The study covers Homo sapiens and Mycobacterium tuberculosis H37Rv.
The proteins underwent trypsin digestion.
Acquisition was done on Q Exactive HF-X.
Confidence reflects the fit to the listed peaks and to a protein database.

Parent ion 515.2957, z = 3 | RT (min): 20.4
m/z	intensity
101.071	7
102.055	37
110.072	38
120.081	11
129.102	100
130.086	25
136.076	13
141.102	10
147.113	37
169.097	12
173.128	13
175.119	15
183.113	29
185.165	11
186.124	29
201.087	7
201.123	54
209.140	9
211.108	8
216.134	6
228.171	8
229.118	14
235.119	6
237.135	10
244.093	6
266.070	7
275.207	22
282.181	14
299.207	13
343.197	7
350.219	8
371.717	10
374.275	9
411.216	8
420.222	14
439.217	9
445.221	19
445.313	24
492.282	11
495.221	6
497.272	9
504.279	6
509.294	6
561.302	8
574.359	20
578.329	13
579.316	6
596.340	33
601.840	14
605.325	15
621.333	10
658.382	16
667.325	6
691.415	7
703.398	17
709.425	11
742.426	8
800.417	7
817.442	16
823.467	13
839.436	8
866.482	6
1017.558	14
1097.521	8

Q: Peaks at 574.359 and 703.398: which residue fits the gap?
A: A residue mass of 129.043, that of glutamate (E), matches the observed gap of 129.039.

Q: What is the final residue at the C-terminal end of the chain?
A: Residue: lysine (K).

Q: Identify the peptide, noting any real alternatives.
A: EVLK[Carbamidomethyl]SLNEEAVKK
Match confidence: 0.90
Also possible: n/a

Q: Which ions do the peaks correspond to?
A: {"y1": 147.113, "y2": 275.207, "y3": 374.275, "y4": 445.313, "y5": 574.359, "y6": 703.398, "y7": 817.442, "y9": 1017.558, "y10 2+": 601.840, "y11 2+": 658.382, "b2": 229.118, "y1-H2O": 129.102, "y1-NH3": 130.086, "y6-H2O 2+": 343.197, "y7-NH3": 800.417, "b2-H2O": 211.108, "b5-H2O": 596.340, "b6-H2O": 709.425, "b7-H2O": 823.467, "a1": 102.055, "a2": 201.123, "prec-H2O 3+": 509.294, "internal-EA": 201.087, "internal-VK": 228.171, "internal-NE": 244.093, "internal-LK[Carbamidomethyl]": 299.207}

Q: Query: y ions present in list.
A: y1, y2, y3, y4, y5, y6, y7, y9, y10 and y11.